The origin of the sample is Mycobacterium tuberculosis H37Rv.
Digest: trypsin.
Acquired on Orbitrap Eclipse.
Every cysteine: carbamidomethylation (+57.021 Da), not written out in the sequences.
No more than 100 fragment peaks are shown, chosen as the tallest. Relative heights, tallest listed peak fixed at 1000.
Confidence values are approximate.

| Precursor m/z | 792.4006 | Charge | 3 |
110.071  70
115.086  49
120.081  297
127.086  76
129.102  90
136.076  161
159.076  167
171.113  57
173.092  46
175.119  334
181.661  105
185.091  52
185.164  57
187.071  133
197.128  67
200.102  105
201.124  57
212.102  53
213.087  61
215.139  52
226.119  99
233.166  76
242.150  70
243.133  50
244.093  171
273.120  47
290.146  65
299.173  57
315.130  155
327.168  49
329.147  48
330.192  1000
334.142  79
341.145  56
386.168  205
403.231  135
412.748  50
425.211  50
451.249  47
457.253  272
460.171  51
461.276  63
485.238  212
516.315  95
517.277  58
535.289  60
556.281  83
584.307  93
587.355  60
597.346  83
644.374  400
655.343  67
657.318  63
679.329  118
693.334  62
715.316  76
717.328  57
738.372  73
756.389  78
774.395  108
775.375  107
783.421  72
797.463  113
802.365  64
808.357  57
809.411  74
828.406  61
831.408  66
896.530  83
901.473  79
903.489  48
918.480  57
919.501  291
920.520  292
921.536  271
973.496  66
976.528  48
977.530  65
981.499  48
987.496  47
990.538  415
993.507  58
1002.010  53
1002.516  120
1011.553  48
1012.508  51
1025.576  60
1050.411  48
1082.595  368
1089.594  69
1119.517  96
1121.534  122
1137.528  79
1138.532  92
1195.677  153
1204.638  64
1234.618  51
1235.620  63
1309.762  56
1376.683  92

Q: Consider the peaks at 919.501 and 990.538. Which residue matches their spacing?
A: The separation is 71.037, consistent with alanine (A) at residue mass 71.037.

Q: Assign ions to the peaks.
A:
y_9: 990.54
y_6: 644.37
y_1: 175.12
Imm-F: 120.08
y_8: 919.50
b_6: 485.24
b_5: 386.17
b_3: 244.09
a_2: 159.08
b_4: 315.13
y_3: 403.23
b_2: 187.07
internal-AGA: 200.10
y_4: 516.32
b_7: 584.31
y_13: 1376.68
b_9: 756.39
b_10-18: 809.41
internal-AAV: 242.15
b_8: 655.34
y_2: 290.15
y_11: 1204.64
y_5: 587.36
internal-VAQ: 299.17
b_12-18: 981.50
y_8-18(2+): 451.25
y_2-17: 273.12

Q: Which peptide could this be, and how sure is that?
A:
#1 DAGAAVVATATAGDDVAQFGAILDR: 99%
Probable second peptide in the scan: QSGTPSSYEMLIGEVSLHTALR/3 at m/z 792.73, with y_5 597.35, y_7 797.46, y_8 896.53, y_9 1025.58, y_10 1082.60, y_11 1195.68